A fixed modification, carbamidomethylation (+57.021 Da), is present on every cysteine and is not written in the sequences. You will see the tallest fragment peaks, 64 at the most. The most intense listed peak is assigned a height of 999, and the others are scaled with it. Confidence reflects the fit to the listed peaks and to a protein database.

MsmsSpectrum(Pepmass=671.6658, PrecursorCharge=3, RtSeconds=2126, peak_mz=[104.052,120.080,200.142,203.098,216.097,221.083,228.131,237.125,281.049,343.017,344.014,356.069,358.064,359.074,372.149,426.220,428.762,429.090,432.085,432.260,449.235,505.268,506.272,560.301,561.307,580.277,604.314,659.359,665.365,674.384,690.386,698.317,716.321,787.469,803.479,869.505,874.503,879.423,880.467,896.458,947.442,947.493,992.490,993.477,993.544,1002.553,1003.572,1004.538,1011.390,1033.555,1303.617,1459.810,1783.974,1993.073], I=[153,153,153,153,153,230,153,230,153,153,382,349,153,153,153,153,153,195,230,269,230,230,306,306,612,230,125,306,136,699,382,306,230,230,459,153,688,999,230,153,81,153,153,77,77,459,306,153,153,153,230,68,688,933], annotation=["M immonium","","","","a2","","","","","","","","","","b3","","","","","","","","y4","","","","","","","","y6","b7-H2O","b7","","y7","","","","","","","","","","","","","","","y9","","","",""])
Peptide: NEQASSVYTTELIADMIK (0.90)
Molecular formula: C86H141N21O32S
Intensity explained: 16%
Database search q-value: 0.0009
Precursor neutral mass: 2011.976 Da

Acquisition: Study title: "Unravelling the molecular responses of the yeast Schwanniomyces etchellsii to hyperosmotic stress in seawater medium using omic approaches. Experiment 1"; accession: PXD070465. Experimental condition: organism: Schwanniomyces etchellsii; strain: CECT 11406; material: yeast cells. The protease used was trypsin. Measured on TripleTOF 6600+.